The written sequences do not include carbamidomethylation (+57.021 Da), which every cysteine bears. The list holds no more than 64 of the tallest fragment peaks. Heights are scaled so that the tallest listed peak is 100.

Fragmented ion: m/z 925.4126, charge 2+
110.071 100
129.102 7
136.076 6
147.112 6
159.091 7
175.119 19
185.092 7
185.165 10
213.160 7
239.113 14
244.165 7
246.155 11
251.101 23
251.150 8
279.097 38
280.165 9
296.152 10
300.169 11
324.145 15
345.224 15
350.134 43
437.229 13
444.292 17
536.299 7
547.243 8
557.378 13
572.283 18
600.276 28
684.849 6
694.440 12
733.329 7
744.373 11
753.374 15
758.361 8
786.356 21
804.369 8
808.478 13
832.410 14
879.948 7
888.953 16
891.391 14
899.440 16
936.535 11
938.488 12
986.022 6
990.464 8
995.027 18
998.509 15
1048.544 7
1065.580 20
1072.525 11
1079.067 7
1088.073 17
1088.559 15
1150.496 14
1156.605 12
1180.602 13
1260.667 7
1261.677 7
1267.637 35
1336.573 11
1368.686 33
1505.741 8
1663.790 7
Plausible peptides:
1) TDPSLWCVSAWNDNGK [probable, 90%]
Modifications: only the fixed ones
Elemental formula: C80H116N22O27S
Precursor error: +0.3 ppm
Bonds covered: 8 of 15
Organism: Mus musculus
Precursor neutral mass: 1848.811 Da
Residues whose order the peaks leave open: T1-L5, N12-G15
Peaks accounted for: 147.11: y1, 547.24: y5, 733.33: y6, 804.37: y7, 891.39: y8, 990.46: y9, 1150.50: y10, 1336.57: y11, 129.10: y1-H2O, 300.17: y3-H2O, 786.36: y7-H2O, 159.09: imm. W

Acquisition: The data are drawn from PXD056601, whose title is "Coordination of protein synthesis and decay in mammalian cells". The sample is from Mus musculus. FASP digestion (TCEP reduction, iodoacetamide alkylation, trypsin/LysC), C18 StageTip desalting; nanoLC on 50 cm C18 column, 150 min gradient, Orbitrap Exploris 480, data-dependent HCD acquisition, label-free quantification. The proteins were cleaved with trypsin. Instrument and fragmentation method: Orbitrap Exploris 480, HCD.